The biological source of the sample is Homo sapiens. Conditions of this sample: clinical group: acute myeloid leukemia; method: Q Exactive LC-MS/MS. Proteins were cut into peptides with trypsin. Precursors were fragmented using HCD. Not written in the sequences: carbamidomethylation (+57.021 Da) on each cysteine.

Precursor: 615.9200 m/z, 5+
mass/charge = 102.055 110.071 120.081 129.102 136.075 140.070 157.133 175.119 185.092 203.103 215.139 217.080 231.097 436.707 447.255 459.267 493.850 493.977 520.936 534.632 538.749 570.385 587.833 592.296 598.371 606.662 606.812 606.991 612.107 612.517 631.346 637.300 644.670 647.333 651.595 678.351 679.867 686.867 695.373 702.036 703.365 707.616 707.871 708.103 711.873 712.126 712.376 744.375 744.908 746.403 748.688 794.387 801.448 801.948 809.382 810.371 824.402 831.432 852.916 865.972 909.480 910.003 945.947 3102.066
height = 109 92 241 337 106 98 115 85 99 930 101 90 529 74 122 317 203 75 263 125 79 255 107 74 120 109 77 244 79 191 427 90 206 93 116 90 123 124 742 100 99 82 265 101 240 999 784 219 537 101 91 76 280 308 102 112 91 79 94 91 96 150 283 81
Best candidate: TEELNREVATNSELVQSGKSEISELRR as its M+1 isotope - 0.75 or TEELNREVATN[+0.9840]SELVQSGKSEISELRR - 0.10
Peak assignments for the first candidate: 102.055 is E immonium; 175.119 is y1; 203.103 is a2; 231.097 is b2; 436.707 is b7 2+; 534.632 is y14 3+; 587.833 is y10 2+; 606.662 is y16 3+; 606.991 is y16 3+ isotope; 612.107 is precursor-H2O 5+; 631.346 is y11 2+; 644.670 is y17 3+; 678.351 is y18 3+; 686.867 is y12-NH3 2+; 695.373 is y12 2+; 702.036 is y19 3+; 744.908 is y13 2+; 801.448 is y14 2+; 801.948 is y14 2+ isotope; 865.972 is y15 2+; 909.480 is y16 2+